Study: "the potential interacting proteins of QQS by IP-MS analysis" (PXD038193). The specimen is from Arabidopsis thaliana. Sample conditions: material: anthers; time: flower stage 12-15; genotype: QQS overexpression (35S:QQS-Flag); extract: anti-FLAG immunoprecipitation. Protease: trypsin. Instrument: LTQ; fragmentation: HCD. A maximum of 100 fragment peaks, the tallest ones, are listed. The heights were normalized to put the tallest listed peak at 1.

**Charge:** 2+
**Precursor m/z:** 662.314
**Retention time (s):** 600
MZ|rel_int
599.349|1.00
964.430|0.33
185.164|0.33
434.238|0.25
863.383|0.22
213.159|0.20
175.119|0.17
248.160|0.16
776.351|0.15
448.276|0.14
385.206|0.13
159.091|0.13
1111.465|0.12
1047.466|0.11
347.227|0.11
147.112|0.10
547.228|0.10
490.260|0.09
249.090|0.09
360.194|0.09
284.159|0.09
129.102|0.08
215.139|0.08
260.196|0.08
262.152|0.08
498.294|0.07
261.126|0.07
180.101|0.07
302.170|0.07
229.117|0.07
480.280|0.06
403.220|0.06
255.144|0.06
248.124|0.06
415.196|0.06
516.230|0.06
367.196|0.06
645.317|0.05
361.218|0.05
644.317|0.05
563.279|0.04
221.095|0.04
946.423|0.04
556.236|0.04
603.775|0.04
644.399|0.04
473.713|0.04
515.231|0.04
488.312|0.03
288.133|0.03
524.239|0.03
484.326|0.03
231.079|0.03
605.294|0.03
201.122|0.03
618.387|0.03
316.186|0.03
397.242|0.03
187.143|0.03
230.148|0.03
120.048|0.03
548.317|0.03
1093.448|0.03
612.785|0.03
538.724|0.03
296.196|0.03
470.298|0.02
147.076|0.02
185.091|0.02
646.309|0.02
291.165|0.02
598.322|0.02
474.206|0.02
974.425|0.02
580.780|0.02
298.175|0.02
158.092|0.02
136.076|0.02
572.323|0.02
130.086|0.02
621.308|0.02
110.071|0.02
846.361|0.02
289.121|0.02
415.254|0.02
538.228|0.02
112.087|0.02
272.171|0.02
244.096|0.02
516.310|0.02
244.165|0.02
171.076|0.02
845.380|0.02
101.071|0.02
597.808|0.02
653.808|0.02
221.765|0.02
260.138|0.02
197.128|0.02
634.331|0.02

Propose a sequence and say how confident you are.
VLM(+15.99)TSNGDEVSR, 99%

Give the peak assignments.
112.087	imm R-NH3
158.092	y1-NH3
175.119	y1
185.164	a2
213.159	b2
262.152	y2
296.196	b3-CH4SO
360.194	b3
361.218	y3
397.242	b4-CH4SO
473.713	y9-H2O^2
474.206	y9-NH3^2
490.260	y4
524.239	y10-CH4SO^2
547.228	y10-H2O^2
556.236	y10^2
598.322	b6-CH4SO
603.775	y11-H2O^2
776.351	y7
845.380	y8-H2O
846.361	y8-NH3
863.383	y8
946.423	y9-H2O
964.430	y9
1047.466	y10-CH4SO
1093.448	y10-H2O
1111.465	y10

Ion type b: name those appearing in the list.
b2 and b3.

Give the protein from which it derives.
F28J7.36 protein (F28J7.36, Q9SGI2), residues 8 to 19; it is shared, with other genes numbering 3.

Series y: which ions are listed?
y1, y2, y3, y4, y7, y8, y9 and y10.